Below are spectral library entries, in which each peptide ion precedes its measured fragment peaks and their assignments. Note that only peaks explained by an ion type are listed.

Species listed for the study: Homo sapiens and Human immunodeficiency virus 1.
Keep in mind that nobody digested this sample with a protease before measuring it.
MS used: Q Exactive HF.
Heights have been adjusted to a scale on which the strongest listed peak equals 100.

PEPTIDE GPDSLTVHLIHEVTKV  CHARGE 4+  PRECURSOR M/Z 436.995
<pre>
127.087   100 [a2+]
155.081   33 [b2+]
246.181   19 [y2+]
270.109   12 [b3+]
338.182   10 [internal TVH]
347.229   18 [y3+]
356.702   7 [y6++]
364.234   5 [internal HLI]
417.198   4 [internal DSLT]
446.297   8 [y4+]
451.266   7 [internal LTVH]
575.340   12 [y5+]
712.398   14 [y6+]
825.482   14 [y7+]
938.565   12 [y8+]
1075.621   47 [y9+]
1174.694   9 [y10+]
1275.740   21 [y11+]
1388.826   5 [y12+]
1687.931   12 [y15+]
</pre>
Estimated confidence: almost certain, 99%

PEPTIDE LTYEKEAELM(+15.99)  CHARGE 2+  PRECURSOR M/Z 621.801
<pre>
86.095   83 [imm L/I]
102.055   9 [imm E]
136.076   47 [imm Y]
166.053   100 [y1+]
187.144   49 [a2+]
197.129   7 [b2-H2O+]
215.139   41 [b2+]
237.124   8 [internal TY-CO]
265.119   9 [internal TY]
279.138   36 [y2+]
293.114   6 [internal YE]
360.192   7 [b3-H2O+]
390.170   4 [y3-H2O+]
458.225   4 [internal EKEA]
550.252   3 [internal YEKE]
736.356   12 [y6+]
835.422   4 [b7+]
865.398   12 [y7+]
946.452   3 [b8-H2O+]
964.463   22 [b8+]
1028.461   27 [y8+]
1077.546   5 [b9+]
1129.508   5 [y9+]
</pre>
Estimated confidence: almost certain, 99%